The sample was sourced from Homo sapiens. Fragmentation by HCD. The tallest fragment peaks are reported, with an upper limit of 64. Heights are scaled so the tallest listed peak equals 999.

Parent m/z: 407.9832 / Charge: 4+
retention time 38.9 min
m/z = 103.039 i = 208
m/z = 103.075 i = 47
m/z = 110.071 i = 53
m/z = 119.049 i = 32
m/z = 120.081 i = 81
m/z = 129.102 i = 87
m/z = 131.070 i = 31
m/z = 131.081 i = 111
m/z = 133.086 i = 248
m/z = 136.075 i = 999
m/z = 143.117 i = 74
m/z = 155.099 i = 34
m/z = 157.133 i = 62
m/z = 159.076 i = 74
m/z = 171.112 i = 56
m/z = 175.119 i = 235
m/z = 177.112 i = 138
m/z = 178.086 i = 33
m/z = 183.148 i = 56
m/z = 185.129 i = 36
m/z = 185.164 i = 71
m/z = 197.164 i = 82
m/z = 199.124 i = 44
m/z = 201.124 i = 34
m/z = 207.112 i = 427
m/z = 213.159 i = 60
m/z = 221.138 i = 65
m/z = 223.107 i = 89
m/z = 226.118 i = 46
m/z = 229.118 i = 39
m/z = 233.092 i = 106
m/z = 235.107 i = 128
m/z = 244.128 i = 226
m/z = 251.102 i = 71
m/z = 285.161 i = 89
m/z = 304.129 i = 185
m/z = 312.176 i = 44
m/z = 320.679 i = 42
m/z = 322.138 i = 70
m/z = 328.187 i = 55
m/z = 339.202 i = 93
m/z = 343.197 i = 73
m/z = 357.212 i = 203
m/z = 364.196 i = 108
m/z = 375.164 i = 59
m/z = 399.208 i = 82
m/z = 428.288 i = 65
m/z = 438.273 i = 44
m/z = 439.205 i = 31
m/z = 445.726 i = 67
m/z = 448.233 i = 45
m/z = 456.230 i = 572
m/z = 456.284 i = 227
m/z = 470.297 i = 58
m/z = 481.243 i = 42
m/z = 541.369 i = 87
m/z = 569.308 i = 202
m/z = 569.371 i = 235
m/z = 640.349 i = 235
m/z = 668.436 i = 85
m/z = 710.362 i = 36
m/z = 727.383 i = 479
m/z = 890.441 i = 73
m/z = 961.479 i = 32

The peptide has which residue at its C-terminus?
Arginine [R].

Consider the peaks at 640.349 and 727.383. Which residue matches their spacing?
The step is 87.034; serine (S) has residue mass 87.032 and matches it.

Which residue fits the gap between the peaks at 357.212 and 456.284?
Observed difference: 99.072. Matching residue: valine (V). Residue mass: 99.068.

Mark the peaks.
y_1 +R at 175.119, y_2 +H at 312.176, y_3 +S at 399.208, y_4 +G at 456.230, y_5 +L at 569.308, y_5^2+ at 285.161, y_6 +A at 640.349, y_6^2+ at 320.679, y_7 +S at 727.383, y_7^2+ at 364.196, y_8 +Y at 890.441, y_8^2+ at 445.726, y_9 +A at 961.479, y_9^2+ at 481.243, b_2 +KD at 244.128, b_3 +I at 357.212, b_4 +V at 456.284, b_5 +L at 569.371, b_6 +V at 668.436, y_4-NH3 at 439.205, y_7-NH3 at 710.362, b_2-H2O at 226.118, b_3-H2O at 339.202, b_4-H2O at 438.273, a_4 at 428.288, a_5 at 541.369, internal SA-CO at 131.081, internal VA-CO at 143.117, internal AL-CO at 157.133, internal SA at 159.076, internal VA at 171.112, internal AL at 185.129, internal IV-CO at 185.164, internal DI-CO at 201.124, internal AY-CO at 207.112, internal IV at 213.159, internal YS-CO at 223.107, internal DI at 229.118, internal YS-H2O at 233.092, internal AY at 235.107, internal YS at 251.102, internal AYS-H2O at 304.129, internal AYS at 322.138, internal DIV at 328.187, imm. H at 110.071, imm. Y at 136.075

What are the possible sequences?
KDIVLVAYSALGSHR (prob. 99%)

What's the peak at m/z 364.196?
The peak at m/z 364.196 is y_7^2+: the last 7 residues (SALGSHR), charge 2+.